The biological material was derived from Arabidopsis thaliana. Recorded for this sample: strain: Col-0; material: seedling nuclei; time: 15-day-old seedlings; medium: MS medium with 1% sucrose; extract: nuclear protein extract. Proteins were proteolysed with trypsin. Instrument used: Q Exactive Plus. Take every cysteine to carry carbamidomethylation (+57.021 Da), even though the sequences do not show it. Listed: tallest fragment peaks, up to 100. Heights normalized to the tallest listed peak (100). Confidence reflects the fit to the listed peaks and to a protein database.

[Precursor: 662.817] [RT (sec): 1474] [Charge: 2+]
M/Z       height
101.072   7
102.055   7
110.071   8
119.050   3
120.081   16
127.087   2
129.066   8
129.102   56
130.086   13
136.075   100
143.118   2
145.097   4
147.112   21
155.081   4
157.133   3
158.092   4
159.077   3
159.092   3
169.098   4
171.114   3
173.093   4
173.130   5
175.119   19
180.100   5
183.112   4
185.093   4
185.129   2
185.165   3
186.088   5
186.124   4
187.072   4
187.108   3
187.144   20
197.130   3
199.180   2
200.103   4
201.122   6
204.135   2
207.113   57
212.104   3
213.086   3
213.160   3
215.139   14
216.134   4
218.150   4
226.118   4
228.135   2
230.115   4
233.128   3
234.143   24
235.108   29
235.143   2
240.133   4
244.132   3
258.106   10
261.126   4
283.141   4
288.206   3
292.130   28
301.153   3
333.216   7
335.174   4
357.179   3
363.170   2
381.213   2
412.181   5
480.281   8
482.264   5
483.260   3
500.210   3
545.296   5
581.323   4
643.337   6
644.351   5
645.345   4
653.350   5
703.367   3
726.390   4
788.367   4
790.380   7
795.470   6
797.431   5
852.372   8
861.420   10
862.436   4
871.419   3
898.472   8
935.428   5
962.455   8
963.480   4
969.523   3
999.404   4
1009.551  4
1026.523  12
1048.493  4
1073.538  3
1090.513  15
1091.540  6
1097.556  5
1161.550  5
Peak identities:
- 136.075: imm(Y)
- 207.113: a2
- 129.102: y1-H2O
- 235.108: b2
- 292.130: b3
- 234.143: y2
- 147.112: y1
- 120.081: imm(F)
- 1090.513: y10
- 130.086: y1-NH3
- 1026.523: y10-CH4SO
- 861.420: y7
- 962.455: y8
- 129.066: AG internal
- 480.281: y4
- 790.380: y6
- 101.072: AG-CO internal
- 333.216: y3
- 643.337: y5
- 1161.550: y11
- 1097.556: y11-CH4SO
- 155.081: AT-H2O internal
- 335.174: a4
- 216.134: y2-H2O
- 200.103: AGA internal
- 145.097: AT-CO internal
- 169.098: VS-H2O internal
- 173.093: AT internal
- 230.115: GAT internal
- 212.104: GAT-H2O internal
- 187.108: VS internal
- 363.170: b4
Call: YAGATAM[Oxidation]YFVSK - 0.99
PTMs: oxidation on M7; Chemical formula: C61H89N13O18S; Theoretical neutral mass: 1323.6169 Da; Matched intensity: 61%; Backbone bonds with an ion: 11 of 11; Order taken from the database: none